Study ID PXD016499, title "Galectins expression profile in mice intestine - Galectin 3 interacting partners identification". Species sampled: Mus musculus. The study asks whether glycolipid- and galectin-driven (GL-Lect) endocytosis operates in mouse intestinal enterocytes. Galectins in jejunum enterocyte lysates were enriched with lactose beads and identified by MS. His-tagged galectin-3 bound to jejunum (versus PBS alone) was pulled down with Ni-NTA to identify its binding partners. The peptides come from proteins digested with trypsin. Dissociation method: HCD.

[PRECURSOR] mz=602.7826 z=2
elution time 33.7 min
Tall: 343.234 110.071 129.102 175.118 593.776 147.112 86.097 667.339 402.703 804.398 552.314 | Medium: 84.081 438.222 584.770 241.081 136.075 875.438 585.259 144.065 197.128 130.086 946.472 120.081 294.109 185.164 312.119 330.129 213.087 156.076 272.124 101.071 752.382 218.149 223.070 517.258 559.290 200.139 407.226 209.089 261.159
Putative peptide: [Acetyl]-ESAAHDYTLR, probability 80%; else something else, probability 20%
Neutral mass: 1203.551 Da
Fragment assignments:
110.071 Imm-H
175.118 y1
593.776 prec-H2O(2+)
86.097 Imm-L/I
667.339 y5
402.703 y6(2+)
804.398 y6
552.314 y4
438.222 y7(2+)
241.081 b2-H2O
136.075 Imm-Y
875.438 y7
144.065 a1
946.472 y8
312.119 b3-H2O
330.129 b3
517.258 y9(2+)